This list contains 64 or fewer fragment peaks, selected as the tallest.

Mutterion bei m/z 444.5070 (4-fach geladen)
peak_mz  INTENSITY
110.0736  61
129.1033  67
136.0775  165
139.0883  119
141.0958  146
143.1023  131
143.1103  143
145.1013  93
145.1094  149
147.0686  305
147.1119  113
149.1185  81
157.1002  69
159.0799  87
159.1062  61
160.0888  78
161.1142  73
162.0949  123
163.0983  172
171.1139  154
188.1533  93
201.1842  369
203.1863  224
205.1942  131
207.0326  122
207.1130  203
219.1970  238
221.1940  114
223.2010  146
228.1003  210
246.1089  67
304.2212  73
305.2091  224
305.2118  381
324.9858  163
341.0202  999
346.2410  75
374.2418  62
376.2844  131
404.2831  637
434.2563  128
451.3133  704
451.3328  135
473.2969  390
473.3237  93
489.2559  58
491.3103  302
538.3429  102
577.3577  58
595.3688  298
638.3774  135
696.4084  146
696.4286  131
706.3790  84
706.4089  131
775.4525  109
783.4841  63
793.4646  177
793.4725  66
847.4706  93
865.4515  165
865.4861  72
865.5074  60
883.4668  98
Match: [iTRAQ8plex]-VSFTGSVPTGSK[iTRAQ8plex] 99%
Formula: C65[13C]14H131N19[15N]2O24
Calculated monoisotopic mass: 1774.0086 Da
Intensity explained: 34%
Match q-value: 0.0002
Source protein: Aldehyde dehydrogenase domain-containing protein (ALDH9A1, A0ABI7W1L9)
Protein's organism: Felis catus
Precursor neutral mass: 1773.999 Da
Order not fixed by the main ion series: T4-S6
Ions assigned: {"246.1089": "int. TGS", "305.2118": "intact tag", "376.2844": "a1", "404.2831": "b1", "451.3133": "y1", "473.2969": "b2-H2O", "491.3103": "b2", "538.3429": "y2", "577.3577": "y3-H2O", "595.3688": "y3", "638.3774": "b3", "696.4286": "y4", "775.4525": "y5-H2O", "793.4725": "y5", "865.4861": "b6-H2O", "883.4668": "b6"}

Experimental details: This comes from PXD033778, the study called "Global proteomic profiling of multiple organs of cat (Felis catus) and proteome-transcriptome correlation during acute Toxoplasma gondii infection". Sample source (organism): Felis catus. Enzyme used for proteolysis: trypsin. Mass spectrometer: TripleTOF 5600.